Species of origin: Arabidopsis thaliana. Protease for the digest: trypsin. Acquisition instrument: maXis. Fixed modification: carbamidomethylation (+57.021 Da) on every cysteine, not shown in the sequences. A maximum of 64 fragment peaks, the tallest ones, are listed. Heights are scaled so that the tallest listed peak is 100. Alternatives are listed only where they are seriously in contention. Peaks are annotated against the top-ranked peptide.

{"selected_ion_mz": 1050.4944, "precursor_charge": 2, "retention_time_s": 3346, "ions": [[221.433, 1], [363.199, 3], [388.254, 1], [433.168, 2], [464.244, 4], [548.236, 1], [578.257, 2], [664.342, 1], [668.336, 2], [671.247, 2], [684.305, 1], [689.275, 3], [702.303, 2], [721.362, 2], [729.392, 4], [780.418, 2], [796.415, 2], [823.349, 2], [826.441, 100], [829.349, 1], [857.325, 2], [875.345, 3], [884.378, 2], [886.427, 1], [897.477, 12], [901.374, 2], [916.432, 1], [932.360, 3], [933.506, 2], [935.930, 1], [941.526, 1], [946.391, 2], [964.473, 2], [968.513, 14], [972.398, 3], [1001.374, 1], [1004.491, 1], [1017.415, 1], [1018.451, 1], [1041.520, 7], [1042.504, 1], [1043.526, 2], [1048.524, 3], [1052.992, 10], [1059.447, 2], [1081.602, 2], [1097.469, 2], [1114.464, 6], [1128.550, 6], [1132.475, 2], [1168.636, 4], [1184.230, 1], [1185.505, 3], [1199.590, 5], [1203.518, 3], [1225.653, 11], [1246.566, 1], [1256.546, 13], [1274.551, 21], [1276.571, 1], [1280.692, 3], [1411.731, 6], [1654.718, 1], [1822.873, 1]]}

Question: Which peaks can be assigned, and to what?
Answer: 363.199 = y3, 464.244 = y4, 729.392 = y7, 826.441 = y8, 897.477 = y9, 968.513 = y10, 1081.602 = y11, 1168.636 = y12, 1225.653 = y13, 1411.731 = y14, 875.345 = b7, 932.360 = b8, 1132.475 = b10, 1203.518 = b11, 1274.551 = b12, 671.247 = b6-H2O, 857.325 = b7-H2O, 1001.374 = b9-H2O, 1114.464 = b10-H2O, 1185.505 = b11-H2O, 1256.546 = b12-H2O, 1246.566 = a12

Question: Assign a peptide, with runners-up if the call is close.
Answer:
1) TEDDDLWGSIAAPPPATTSR (99%)

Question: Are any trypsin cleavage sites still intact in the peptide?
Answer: Missed sites: 0.

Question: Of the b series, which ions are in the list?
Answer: b7, b8, b10, b11 and b12.